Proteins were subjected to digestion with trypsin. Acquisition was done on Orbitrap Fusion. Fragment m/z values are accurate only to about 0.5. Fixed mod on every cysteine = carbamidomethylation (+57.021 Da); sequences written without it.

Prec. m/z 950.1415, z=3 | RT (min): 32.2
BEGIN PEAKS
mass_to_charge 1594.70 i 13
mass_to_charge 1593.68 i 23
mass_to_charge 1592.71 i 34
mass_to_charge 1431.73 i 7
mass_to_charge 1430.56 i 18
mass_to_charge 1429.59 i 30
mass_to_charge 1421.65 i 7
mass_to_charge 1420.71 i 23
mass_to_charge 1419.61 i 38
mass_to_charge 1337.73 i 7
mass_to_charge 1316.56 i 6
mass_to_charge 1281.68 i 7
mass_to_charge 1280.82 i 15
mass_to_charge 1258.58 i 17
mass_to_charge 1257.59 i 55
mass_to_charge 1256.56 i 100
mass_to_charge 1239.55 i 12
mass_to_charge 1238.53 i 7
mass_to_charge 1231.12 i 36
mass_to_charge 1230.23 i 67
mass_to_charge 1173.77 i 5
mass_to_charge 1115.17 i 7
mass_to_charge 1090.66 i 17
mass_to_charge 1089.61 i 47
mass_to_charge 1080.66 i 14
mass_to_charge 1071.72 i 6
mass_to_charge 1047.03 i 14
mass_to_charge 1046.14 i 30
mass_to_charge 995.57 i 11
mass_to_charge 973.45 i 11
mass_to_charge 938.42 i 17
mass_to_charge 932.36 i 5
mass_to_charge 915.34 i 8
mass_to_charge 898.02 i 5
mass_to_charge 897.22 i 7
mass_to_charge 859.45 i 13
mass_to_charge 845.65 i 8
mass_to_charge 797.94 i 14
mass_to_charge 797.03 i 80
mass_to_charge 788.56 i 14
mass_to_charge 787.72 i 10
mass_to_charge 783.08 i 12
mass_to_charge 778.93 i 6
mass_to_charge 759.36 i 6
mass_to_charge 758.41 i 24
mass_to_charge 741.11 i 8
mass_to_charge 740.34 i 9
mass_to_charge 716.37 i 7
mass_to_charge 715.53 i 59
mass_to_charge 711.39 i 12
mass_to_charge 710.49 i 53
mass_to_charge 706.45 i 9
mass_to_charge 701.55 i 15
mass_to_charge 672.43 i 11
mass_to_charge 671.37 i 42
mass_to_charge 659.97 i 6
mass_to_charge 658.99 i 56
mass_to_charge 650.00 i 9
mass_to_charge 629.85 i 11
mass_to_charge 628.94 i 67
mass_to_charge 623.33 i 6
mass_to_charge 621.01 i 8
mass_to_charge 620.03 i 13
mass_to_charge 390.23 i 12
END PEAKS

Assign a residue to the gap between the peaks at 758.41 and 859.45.
The match is threonine (T): gap 101.04, residue mass 101.05.

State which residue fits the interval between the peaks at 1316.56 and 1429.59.
The separation is 113.03, consistent with leucine or isoleucine (L/I) at residue mass 113.08.

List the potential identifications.
RGINAITTCEEAIYPWNTSPAITNR, almost certain, 99%

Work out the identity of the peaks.
y3 390.23
b11^2+ 623.33
y11^2+ 628.94
b12-H2O^2+ 650.00
b12^2+ 658.99
y6 671.37
y6 isotope 672.43
b13-H2O^2+ 706.45
y12^2+ 710.49
b13^2+ 715.53
y7-H2O 740.34
y7 758.41
y7 isotope 759.36
b14^2+ 797.03
b15^2+ 845.65
y8 859.45
b16^2+ 938.42
y9 973.45
b17^2+ 995.57
b18^2+ 1046.14
b19-H2O^2+ 1080.66
b19^2+ 1089.61
b21^2+ 1173.77
b22^2+ 1230.23
y11-H2O 1238.53
y11-NH3 1239.55
y11 1256.56
y11 isotope 1257.59
b23^2+ 1280.82
b12 1316.56
y12 1419.61
y12 isotope 1420.71
b13 1429.59
b13 isotope 1430.56
b14 1592.71
b14 isotope 1593.68

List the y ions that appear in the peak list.
y3, y6, y7, y8, y9, y11 and y12.

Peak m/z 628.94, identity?
That's y11^2+ at m/z 628.94, in other words the last 11 residues (PWNTSPAITNR), charge 2+.

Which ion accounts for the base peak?
m/z 1256.56 is y11: the last 11 residues (PWNTSPAITNR), charge 1+.